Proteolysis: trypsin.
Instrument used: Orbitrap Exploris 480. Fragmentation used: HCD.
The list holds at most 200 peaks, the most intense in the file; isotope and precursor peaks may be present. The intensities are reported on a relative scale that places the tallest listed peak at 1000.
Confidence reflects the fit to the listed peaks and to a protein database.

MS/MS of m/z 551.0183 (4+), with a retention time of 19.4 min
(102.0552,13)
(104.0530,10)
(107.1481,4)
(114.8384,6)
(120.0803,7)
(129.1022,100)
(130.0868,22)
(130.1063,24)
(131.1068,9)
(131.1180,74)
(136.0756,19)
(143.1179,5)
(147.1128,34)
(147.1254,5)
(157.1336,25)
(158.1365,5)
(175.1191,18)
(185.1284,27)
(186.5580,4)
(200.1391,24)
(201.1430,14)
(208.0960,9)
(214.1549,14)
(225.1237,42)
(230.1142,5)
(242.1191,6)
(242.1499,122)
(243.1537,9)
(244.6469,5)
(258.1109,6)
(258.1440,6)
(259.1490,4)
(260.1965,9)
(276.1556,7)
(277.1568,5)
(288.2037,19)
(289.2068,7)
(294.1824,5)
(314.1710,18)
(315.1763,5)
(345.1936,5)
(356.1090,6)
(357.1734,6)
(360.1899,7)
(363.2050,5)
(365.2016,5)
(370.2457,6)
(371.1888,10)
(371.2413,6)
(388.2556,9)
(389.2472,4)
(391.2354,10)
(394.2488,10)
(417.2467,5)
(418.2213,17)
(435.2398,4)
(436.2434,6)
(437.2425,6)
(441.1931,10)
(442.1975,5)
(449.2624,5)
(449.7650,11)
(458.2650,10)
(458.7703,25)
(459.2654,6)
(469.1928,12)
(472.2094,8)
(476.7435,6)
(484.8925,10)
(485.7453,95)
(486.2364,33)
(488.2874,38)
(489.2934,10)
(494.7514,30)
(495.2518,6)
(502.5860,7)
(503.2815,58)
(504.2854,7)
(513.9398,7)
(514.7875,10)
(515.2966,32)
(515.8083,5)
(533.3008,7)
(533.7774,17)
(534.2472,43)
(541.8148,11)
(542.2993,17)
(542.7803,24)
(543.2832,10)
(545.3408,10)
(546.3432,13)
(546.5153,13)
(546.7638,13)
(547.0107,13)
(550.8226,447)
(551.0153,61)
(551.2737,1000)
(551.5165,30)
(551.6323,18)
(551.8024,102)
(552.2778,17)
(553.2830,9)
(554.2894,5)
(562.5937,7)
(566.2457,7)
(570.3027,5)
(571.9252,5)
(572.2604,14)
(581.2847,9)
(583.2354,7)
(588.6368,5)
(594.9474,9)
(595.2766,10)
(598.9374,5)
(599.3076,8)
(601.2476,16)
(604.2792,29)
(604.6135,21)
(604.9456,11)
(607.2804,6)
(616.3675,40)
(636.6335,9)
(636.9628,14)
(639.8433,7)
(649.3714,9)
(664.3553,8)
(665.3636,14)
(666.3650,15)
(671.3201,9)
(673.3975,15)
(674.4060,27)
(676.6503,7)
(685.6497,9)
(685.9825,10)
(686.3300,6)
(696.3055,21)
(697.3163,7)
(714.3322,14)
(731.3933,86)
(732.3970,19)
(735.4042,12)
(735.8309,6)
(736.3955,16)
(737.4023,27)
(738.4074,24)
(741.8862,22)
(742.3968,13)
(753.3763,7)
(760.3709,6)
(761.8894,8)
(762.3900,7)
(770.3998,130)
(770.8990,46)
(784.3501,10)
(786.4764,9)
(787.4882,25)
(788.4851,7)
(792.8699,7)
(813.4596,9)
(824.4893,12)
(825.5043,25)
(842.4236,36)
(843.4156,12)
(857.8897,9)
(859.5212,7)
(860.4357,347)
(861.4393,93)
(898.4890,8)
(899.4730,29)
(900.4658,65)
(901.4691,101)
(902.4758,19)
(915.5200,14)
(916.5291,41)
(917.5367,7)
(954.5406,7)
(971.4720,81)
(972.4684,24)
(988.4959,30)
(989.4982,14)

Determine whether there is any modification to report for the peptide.
No reportable modification.

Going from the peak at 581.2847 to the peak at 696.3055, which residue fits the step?
Between the peaks lies a gap of 115.0208, matching aspartate (D), for which the residue mass is 115.0269.

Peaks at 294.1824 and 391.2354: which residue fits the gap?
The gap is 97.0530, which matches proline (P), residue mass 97.0528.

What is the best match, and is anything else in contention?
RFNYDMERTKENEPPFK
Confidence in the match: 99%
Other possibilities: n/a

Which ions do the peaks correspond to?
mz,ion
129.1022,y1-18
485.7453,y8-18^2
971.4720,y8-17
551.0153,precursor^4
488.2874,y4
147.1128,y1
486.2364,y8-17^2
515.2966,internal ERTK
494.7514,y8^2
988.4959,y8
604.2792,b14^3
972.4684,y8-17 isotope
130.1063,y1-18 isotope
130.0868,y1-17
604.6135,b14^3 isotope
696.3055,b5
136.0756,Y immonium
418.2213,b3
714.3322,y6-17
636.9628,b15^3 isotope
989.4982,y8 isotope
546.5153,precursor-18^4
546.7638,precursor-17^4
547.0107,precursor-17^4 isotope
102.0552,E immonium
604.9456,b14^3 2nd isotope
391.2354,y3
104.0530,M immonium
489.2934,y4 isotope
685.9825,b16^3 isotope
784.3501,b12-17^2
671.3201,b10^2
636.6335,b15^3
685.6497,b16^3
581.2847,b4
599.3076,y5-18
120.0803,F immonium
502.5860,y12^3
792.8699,b12^2
753.3763,y12^2
607.2804,b9^2
735.8309,b11^2
495.2518,y8^2 isotope
244.6469,y4^2
571.9252,b13^3
294.1824,y2
Likely also present: LQEDIDQIK (2+), giving b2 242.1499, y2 260.1965, y3 388.2556, y4 503.2815, y5 616.3675, y6 731.3933, y7 860.4357